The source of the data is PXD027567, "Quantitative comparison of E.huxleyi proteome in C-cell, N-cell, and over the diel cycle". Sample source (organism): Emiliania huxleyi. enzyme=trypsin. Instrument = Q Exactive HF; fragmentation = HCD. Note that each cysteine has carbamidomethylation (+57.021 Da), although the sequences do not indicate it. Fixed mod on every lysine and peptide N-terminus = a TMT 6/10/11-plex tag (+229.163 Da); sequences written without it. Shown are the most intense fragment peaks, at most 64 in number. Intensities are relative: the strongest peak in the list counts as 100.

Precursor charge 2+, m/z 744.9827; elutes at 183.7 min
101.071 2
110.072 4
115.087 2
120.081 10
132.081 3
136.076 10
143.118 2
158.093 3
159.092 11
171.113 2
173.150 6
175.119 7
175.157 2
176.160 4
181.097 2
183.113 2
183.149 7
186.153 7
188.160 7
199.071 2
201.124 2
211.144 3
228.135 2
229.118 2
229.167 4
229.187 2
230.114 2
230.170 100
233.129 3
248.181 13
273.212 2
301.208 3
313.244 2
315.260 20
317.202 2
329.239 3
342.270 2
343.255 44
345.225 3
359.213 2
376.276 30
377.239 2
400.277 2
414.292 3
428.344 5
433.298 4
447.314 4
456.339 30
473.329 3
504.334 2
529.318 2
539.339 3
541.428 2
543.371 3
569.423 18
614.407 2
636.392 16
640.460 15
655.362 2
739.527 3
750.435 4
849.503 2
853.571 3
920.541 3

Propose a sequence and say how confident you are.
#1 LLLAVNPYK [90%]
#2 ILIAVNPYK [10%]
The sequence fits with Ile and with Leu.

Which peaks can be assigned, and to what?
136.076 -> immonium Y; 143.118 -> AV-28 internal; 171.113 -> AV internal; 230.170 -> tag ion; 315.260 -> a_1; 343.255 -> b_1; 376.276 -> y_1; 428.344 -> a_2; 456.339 -> b_2; 539.339 -> y_2; 541.428 -> a_3; 569.423 -> b_3; 636.392 -> y_3; 640.460 -> b_4; 739.527 -> b_5; 750.435 -> y_4; 849.503 -> y_5; 853.571 -> b_6; 920.541 -> y_6